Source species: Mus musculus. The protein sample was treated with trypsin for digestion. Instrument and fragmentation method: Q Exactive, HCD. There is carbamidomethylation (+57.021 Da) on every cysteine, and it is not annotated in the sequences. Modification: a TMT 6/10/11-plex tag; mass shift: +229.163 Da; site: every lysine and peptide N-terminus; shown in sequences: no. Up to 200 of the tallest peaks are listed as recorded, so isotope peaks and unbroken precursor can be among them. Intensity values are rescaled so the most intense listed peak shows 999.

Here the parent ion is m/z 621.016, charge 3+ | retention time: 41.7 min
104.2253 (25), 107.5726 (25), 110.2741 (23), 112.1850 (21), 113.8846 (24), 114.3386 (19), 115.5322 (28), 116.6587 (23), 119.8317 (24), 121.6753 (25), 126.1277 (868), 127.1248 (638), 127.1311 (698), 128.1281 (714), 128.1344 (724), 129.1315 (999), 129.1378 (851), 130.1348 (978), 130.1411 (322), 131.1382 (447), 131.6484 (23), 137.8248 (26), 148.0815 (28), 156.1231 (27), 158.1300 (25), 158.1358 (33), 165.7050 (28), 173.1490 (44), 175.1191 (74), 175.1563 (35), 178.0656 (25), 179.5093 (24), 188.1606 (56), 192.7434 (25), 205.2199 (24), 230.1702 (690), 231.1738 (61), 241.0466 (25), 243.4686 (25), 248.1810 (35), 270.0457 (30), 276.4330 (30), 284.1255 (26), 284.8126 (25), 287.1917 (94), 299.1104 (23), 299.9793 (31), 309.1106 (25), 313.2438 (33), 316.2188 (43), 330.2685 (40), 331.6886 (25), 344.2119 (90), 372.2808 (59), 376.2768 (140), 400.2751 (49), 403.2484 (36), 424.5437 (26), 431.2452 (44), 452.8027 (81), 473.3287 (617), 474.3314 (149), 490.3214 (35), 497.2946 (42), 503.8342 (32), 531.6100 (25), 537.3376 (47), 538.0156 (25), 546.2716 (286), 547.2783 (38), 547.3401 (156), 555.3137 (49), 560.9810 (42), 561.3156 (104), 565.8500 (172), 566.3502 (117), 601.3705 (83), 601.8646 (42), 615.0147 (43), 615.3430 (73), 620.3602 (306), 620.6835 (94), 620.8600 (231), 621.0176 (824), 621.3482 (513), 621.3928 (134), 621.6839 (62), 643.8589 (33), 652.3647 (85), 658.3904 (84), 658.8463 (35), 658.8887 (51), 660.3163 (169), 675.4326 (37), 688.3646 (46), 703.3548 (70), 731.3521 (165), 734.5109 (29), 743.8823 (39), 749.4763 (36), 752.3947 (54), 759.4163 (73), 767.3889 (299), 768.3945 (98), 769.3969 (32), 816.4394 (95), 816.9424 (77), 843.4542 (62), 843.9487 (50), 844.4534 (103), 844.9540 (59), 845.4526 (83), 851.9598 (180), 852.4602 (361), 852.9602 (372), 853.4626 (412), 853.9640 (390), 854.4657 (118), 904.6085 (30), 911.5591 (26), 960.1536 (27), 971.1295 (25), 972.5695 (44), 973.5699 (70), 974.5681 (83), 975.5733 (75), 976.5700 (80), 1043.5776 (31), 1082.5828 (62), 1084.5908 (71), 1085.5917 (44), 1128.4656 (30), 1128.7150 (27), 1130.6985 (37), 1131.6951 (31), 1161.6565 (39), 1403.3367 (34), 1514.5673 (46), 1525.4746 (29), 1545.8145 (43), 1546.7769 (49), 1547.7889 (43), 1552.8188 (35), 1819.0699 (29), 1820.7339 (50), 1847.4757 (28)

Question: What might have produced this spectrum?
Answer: NSDNAPEKGNK, 0.99

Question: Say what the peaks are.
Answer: reporter ion (126.1277), reporter ion (127.1248), reporter ion (127.1311), reporter ion (128.1281), reporter ion (128.1344), reporter ion (129.1315), reporter ion (129.1378), reporter ion (130.1348), reporter ion (130.1411), reporter ion (131.1382), whole tag (230.1702), whole tag iso1 (231.1738), a1 (316.2188), b1 (344.2119), y1 (376.2768), a2 (403.2484), b2 (431.2452), y4²⁺ (452.8027), y2 (490.3214), b3 (546.2716), b3 iso1 (547.2783), y3 (547.3401), y6²⁺ (565.8500), y6²⁺ iso1 (566.3502), y7²⁺ (601.3705), y7²⁺ iso1 (601.8646), precursor-H2O³⁺ (615.0147), precursor-NH3³⁺ (615.3430), precursor³⁺ (621.0176), precursor³⁺ iso1 (621.3482), precursor³⁺ iso2 (621.6839), y8²⁺ (658.3904), y8²⁺ iso1 (658.8887), b4 (660.3163), a5 (703.3548), b5 (731.3521), y10²⁺ (759.4163), y4 (904.6085), y6 (1130.6985), y6 iso1 (1131.6951)

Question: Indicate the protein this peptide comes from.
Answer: Bridging integrator 1 (Bin1, A0AAQ4VMS1), residues 269 to 279.

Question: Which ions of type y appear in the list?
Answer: y1, y2, y3, y4, y6, y7, y8 and y10.